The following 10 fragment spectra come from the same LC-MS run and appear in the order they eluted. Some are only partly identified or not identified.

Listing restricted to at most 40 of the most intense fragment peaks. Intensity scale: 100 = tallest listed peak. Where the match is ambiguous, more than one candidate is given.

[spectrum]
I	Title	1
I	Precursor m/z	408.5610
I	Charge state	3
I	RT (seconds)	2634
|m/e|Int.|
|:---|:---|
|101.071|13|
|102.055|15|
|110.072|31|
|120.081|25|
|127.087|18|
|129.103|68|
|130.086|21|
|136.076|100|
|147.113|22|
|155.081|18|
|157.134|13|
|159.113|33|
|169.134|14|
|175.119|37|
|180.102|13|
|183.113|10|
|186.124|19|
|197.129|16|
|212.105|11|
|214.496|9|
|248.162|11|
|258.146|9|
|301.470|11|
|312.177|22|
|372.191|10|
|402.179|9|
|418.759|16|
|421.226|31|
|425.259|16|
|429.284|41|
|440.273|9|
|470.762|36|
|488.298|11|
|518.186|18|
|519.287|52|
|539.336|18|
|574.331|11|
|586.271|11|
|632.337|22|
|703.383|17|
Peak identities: none
ID: no peptide assigned

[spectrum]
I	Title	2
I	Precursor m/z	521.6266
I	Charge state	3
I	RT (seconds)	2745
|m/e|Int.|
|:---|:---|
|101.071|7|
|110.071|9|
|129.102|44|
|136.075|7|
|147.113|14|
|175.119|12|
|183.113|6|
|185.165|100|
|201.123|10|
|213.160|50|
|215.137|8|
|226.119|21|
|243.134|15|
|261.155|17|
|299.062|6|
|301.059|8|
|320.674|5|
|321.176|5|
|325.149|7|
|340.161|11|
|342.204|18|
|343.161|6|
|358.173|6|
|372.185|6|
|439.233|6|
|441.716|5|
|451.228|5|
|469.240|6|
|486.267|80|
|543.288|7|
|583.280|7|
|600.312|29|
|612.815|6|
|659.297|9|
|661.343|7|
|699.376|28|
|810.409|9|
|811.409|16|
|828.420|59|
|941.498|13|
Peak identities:
imm. Q 101.07
imm. H 110.07
y1-H2O 129.10
y1 147.11
y2-NH3 201.12
y13++ 612.82
y14++ 661.34
ID: KLPSAGQGAHDVALAK, 60%
Probably mixed in: VLEVNPQNK (2+, m/z 520.79): b2 213.16, y2 261.16, b3 342.20, y4 486.27, y5 600.31, y6 699.38, y7 828.42

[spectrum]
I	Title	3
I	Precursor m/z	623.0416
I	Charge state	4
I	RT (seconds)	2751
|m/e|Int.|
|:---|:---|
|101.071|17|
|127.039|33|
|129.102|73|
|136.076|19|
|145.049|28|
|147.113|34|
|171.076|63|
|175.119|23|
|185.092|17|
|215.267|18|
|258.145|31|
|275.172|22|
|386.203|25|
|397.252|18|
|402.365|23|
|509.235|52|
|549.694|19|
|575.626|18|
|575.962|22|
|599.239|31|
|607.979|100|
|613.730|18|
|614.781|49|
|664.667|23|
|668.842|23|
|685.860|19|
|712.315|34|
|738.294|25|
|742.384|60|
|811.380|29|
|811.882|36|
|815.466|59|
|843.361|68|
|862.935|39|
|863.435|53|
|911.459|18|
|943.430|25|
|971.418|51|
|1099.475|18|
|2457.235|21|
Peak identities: none
ID: unidentified

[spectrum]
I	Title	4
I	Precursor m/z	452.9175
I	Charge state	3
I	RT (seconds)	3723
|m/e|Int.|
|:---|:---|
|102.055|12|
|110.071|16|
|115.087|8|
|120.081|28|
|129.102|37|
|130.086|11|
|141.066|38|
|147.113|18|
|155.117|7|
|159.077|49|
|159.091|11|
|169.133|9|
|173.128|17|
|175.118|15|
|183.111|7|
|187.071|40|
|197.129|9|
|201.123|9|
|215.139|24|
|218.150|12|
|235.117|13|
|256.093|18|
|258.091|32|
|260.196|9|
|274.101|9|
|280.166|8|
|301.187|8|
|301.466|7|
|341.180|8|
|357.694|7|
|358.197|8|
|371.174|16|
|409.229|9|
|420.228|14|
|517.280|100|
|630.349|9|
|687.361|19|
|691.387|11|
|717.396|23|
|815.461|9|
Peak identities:
imm. E 102.06
y1-H2O 129.10
y1-NH3 130.09
y1 147.11
y2-NH3 201.12
a2 215.14
y2 218.15
y6 630.35
y7 687.36
y8 815.46
ID: LEGELKGPSLDAK, 90%
Chemical formula: C59H101N15O21 | Theoretical neutral mass: 1355.7296 Da | Mass error: +0.8 ppm | Order not shown by the fragments: L1-L5, P8-D11

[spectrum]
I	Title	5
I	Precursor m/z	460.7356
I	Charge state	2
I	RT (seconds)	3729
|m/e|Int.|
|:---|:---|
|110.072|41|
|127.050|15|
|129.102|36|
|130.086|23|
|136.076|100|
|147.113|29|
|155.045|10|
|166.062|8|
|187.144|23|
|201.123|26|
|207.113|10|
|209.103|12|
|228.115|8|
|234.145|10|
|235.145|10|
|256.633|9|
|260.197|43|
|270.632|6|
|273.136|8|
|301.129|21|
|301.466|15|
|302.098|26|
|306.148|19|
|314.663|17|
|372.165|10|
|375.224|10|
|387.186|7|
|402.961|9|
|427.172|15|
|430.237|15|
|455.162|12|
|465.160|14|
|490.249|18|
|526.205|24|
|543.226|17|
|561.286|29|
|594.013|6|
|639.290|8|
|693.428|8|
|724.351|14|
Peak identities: none
ID: unassigned

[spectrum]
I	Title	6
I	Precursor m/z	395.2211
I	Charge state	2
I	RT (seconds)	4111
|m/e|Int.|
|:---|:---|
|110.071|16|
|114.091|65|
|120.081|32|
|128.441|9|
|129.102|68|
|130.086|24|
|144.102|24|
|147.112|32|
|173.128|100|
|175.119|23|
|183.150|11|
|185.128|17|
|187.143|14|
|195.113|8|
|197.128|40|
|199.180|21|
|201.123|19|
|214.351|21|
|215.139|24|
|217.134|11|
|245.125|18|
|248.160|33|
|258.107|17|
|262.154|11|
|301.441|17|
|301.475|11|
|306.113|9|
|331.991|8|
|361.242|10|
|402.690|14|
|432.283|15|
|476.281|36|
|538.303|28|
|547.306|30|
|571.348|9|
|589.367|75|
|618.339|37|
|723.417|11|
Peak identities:
y1-H2O 129.10
y1-NH3 130.09
y1 147.11
a2 215.14
y2 248.16
y3 361.24
y5 547.31
ID: LEGELTK, 60%

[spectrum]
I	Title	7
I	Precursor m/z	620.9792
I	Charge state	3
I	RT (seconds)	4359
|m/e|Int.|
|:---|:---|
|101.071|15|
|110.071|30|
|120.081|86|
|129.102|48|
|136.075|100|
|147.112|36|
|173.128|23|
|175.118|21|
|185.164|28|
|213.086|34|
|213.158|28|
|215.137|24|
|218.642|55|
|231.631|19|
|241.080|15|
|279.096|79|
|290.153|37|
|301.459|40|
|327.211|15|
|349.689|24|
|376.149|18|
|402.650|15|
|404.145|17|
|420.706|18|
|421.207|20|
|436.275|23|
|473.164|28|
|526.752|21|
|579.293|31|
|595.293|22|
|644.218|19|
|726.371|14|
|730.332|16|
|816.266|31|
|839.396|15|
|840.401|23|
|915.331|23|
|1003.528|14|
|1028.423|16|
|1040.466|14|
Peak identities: none
ID: unidentified

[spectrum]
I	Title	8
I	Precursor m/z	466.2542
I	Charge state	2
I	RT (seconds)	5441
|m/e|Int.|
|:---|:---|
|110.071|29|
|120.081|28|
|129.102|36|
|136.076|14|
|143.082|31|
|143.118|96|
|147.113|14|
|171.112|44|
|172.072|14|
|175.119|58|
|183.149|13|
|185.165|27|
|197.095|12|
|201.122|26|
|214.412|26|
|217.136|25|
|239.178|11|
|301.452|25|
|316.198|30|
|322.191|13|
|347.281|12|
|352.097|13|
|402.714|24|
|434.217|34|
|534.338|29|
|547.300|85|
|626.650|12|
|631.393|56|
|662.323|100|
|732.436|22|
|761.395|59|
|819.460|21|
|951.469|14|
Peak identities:
a2 143.12
b2 171.11
y1 175.12
y3 434.22
y4 547.30
y5 662.32
y6 761.40
ID: GLVDLMQR, 85%
Chemical formula: C39H70N12O12S | Theoretical neutral mass: 930.4957 Da | Mass error: -2.0 ppm | Order not shown by the fragments: G1-L2, M6-Q7

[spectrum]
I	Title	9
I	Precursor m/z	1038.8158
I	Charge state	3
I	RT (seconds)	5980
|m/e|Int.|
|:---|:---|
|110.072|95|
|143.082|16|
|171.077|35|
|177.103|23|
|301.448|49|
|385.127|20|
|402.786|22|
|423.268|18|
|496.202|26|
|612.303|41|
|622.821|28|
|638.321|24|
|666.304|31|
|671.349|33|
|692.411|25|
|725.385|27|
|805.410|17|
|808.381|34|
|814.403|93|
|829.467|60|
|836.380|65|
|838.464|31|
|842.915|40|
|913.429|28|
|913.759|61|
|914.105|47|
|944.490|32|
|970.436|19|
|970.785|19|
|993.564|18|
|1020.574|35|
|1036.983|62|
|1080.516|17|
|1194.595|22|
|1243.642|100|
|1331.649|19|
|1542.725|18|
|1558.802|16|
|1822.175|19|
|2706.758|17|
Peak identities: none
ID: no confident match

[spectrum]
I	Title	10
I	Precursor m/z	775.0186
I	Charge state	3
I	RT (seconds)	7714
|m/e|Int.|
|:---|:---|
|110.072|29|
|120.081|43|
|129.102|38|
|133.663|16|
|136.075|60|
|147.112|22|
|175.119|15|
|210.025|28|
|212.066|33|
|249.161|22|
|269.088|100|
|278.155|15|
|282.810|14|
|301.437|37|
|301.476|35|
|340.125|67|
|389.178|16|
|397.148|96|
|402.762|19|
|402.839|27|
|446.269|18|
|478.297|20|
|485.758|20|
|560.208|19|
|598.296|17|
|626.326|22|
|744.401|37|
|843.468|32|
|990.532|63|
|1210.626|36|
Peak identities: none
ID: none found

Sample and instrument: The sample was obtained from Sus scrofa domesticus. enzyme=trypsin. Fragmentation by HCD; spectra measured on Q Exactive HF.